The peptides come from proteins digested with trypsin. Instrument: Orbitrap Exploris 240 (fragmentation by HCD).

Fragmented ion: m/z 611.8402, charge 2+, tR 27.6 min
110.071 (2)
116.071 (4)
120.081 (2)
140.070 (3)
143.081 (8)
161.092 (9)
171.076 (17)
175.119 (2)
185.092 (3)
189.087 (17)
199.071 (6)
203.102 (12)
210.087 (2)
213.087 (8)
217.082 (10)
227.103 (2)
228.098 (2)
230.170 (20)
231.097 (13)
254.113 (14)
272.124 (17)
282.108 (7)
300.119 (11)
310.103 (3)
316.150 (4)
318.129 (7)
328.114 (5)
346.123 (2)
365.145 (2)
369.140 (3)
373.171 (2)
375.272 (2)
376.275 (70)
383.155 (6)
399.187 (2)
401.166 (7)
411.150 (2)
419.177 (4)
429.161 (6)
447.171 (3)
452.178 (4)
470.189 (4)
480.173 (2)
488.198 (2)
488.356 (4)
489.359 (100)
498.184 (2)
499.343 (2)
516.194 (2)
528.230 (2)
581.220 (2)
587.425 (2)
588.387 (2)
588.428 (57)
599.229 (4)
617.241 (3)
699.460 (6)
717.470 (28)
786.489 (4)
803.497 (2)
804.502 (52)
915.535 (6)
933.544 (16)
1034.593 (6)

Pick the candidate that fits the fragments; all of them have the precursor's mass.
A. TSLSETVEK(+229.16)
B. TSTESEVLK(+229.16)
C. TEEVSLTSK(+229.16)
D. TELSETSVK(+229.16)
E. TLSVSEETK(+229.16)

Answer: B

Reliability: 0.99
Annotated peaks: a_2 (161.092), b_2-H2O (171.076), b_2 (189.087), internal-ES-H2O (199.071), internal-TE-CO (203.102), internal-TE-H2O (213.087), internal-ES (217.082), cleaved tag (230.170), internal-TE (231.097), b_3-H2O (272.124), internal-STE-H2O (300.119), internal-SEV (316.150), internal-STE (318.129), internal-ESE-H2O (328.114), internal-ESE (346.123), y_1 (376.275), b_4-H2O (401.166), b_4 (419.177), internal-TESE (447.171), b_5-H2O (488.198), y_2 (489.359), y_3 (588.428), b_6-H2O (617.241), y_4-H2O (699.460), y_4 (717.470), y_5-H2O (786.489), y_5 (804.502), y_6-H2O (915.535), y_6 (933.544), y_7 (1034.593)